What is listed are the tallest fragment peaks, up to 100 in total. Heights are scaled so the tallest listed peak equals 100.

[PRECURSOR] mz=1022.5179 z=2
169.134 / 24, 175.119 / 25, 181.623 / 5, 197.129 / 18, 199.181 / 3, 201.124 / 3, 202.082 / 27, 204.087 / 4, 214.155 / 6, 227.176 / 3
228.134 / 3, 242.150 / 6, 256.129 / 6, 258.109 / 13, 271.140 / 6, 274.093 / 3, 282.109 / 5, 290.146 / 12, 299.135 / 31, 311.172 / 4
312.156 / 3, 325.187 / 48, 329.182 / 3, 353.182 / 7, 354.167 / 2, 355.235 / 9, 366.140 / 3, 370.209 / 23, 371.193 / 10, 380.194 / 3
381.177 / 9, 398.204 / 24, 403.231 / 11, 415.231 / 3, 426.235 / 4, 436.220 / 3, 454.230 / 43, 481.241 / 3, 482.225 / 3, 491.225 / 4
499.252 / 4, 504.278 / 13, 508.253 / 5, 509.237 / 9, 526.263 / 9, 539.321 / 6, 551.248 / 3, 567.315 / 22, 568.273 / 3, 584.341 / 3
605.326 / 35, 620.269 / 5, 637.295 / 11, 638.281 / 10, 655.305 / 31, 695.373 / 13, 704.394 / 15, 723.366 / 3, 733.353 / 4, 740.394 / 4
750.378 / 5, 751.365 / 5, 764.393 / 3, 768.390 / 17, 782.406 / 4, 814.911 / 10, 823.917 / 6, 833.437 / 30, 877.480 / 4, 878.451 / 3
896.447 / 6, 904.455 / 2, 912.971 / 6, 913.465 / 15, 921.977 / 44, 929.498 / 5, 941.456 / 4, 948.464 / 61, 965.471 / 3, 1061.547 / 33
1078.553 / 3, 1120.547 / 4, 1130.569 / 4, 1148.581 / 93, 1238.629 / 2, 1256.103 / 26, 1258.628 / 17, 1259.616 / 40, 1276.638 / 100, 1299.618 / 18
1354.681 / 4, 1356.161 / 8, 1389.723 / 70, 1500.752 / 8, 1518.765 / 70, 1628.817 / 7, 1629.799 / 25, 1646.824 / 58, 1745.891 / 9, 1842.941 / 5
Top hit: SNPVQEIQSIDEVTTLDR
Certainty: near certain, 99%
Mods: none
Monoisotopic mass: 2043.0120 Da
Mass error: +4.5 ppm
Intensity explained: 88%
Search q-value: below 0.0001
Stretches of unproven order: S1-N2
Ion assignments: 169.134 is internal PV-CO, 175.119 is y1+, 197.129 is internal PV, 201.124 is internal SI, 202.082 is b2+, 214.155 is internal IQ-CO, 228.134 is internal VQ, 242.150 is internal IQ, 258.109 is internal QE, 271.140 is a3+, 282.109 is b3-NH3+, 290.146 is y2+, 299.135 is b3+, 311.172 is internal NPV, 325.187 is internal PVQ, 329.182 is internal IQS, 353.182 is internal QEI-H2O, 370.209 is a4+, 371.193 is internal QEI, 380.194 is b4-H2O+, 381.177 is b4-NH3+, 398.204 is b4+, 403.231 is y3+, 454.230 is internal PVQE, 499.252 is internal QEIQ, 504.278 is y4+, 508.253 is b5-H2O+, 509.237 is b5-NH3+, 526.263 is b5+, 567.315 is internal PVQEI, 605.326 is y5+, 637.295 is b6-H2O+, 638.281 is b6-NH3+, 655.305 is b6+, 695.373 is internal PVQEIQ, 704.394 is y6+, 740.394 is a7+, 750.378 is b7-H2O+, 751.365 is b7-NH3+, 768.390 is b7+, 814.911 is y14-H2O++, 823.917 is y14++, 833.437 is y7+, 896.447 is b8+, 912.971 is y16-H2O++, 913.465 is y16-NH3++, 921.977 is y16++, 948.464 is y8+, 965.471 is b9-H2O+, 1061.547 is y9+, 1078.553 is b10-H2O+, 1130.569 is y10-H2O+, 1148.581 is y10+, 1258.628 is y11-H2O+, 1259.616 is y11-NH3+, 1276.638 is y11+, 1389.723 is y12+, 1500.752 is y13-H2O+, 1518.765 is y13+, 1628.817 is y14-H2O+, 1629.799 is y14-NH3+, 1646.824 is y14+, 1745.891 is y15+, 1842.941 is y16+

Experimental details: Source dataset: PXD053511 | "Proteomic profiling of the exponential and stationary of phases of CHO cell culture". This sample is of Cricetulus griseus origin. Recorded for this sample: strain: CHO-K1GS (non-antibody producing); material: cell pellet; medium: CD FortiCHO with 4 mM L-glutamine; treatment: cycloheximide before harvest; dose: 100 µg/ml for 5 min; time: 96 h (exponential phase). Proteins were proteolysed with trypsin. Acquisition details: instrument Orbitrap Eclipse, fragmentation HCD.